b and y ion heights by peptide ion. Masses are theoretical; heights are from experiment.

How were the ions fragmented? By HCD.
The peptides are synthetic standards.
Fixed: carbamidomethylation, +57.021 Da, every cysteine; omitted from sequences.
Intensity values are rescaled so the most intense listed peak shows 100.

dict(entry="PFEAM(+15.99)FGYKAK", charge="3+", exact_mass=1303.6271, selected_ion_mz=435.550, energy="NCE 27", peakList=[(147.113, 40, "y1"), (218.150, 17, "y2"), (245.128, 27, "b2"), (346.245, 21, "y3"), (374.171, 25, "b3"), (430.720, 13, "y7^2"), (445.208, 95, "b4"), (466.239, 20, "y8^2"), (509.308, 35, "y4"), (530.760, 47, "y9^2"), (566.330, 97, "y5"), (592.244, 54, "b5"), (604.294, 100, "y10^2"), (713.398, 70, "y6"), (931.471, 21, "y8")])

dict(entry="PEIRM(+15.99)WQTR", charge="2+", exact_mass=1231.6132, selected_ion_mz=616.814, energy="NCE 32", peakList=[(175.119, 41, "y1"), (227.103, 27, "b2"), (276.167, 3, "y2"), (340.187, 4, "b3"), (404.225, 5, "y3"), (447.224, 9, "y6^2"), (496.288, 9, "b4"), (503.766, 100, "y7^2"), (590.305, 14, "y4"), (737.340, 4, "y5"), (829.403, 3, "b6"), (957.461, 5, "b7"), (1058.509, 4, "b8")])

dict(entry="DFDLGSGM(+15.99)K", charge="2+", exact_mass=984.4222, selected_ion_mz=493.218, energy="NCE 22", peakList=[(147.113, 7, "y1"), (263.103, 44, "b2"), (294.148, 4, "y2"), (351.170, 5, "y3"), (362.171, 2, "y7^2"), (378.130, 69, "b3"), (435.705, 6, "y8^2"), (438.202, 10, "y4"), (491.214, 9, "b4"), (495.223, 79, "y5"), (548.235, 5, "b5"), (608.307, 35, "y6"), (723.334, 100, "y7")])

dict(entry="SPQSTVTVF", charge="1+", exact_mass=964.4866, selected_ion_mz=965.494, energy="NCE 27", peakList=[(185.092, 9, "b2"), (265.155, 4, "y2"), (313.151, 68, "b3"), (366.202, 4, "y3"), (400.183, 50, "b4"), (501.230, 69, "b5"), (600.299, 100, "b6"), (653.350, 2, "y6"), (701.346, 83, "b7"), (781.409, 3, "y7"), (800.415, 58, "b8"), (878.462, 5, "y8")])

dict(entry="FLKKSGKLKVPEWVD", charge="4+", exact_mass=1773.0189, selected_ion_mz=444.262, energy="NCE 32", peakList=[(134.045, 100, "y1"), (233.113, 6, "y2"), (261.160, 11, "b2"), (377.253, 5, "b10^3"), (389.255, 4, "b3"), (395.253, 8, "b7^2"), (409.604, 7, "b11^3"), (451.795, 3, "b8^2"), (452.618, 23, "b12^3"), (514.645, 23, "b13^3"), (515.842, 5, "b9^2"), (517.350, 4, "b4"), (547.668, 4, "b14^3"), (565.376, 17, "b10^2"), (604.382, 3, "b5"), (613.903, 3, "b11^2"), (678.424, 23, "b12^2"), (771.464, 25, "b13^2"), (902.582, 3, "b8"), (1129.746, 8, "b10")])

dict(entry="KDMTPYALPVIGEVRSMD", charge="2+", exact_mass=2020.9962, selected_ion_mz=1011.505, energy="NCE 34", peakList=[(134.045, 4, "y1"), (244.129, 100, "b2"), (375.170, 41, "b3"), (476.217, 47, "b4"), (508.218, 22, "y4"), (607.287, 92, "y5"), (736.329, 15, "y6"), (736.333, 15, "b6"), (793.351, 49, "y7"), (807.371, 16, "b7"), (906.435, 31, "y8"), (920.455, 12, "b8"), (1005.503, 9, "y9")])

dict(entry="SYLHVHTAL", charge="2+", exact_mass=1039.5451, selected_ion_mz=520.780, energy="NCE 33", peakList=[(132.102, 42, "y1"), (203.139, 34, "y2"), (251.103, 100, "b2"), (304.187, 8, "y3"), (339.190, 17, "y6^2"), (364.187, 6, "b3"), (369.190, 61, "b6^2"), (395.732, 25, "y7^2"), (419.714, 70, "b7^2"), (441.246, 59, "y4"), (455.233, 27, "b8^2"), (477.264, 7, "y8^2"), (501.246, 38, "b4"), (540.314, 23, "y5"), (600.314, 39, "b5"), (677.373, 41, "y6"), (737.373, 42, "b6"), (790.457, 33, "y7"), (838.421, 7, "b7")])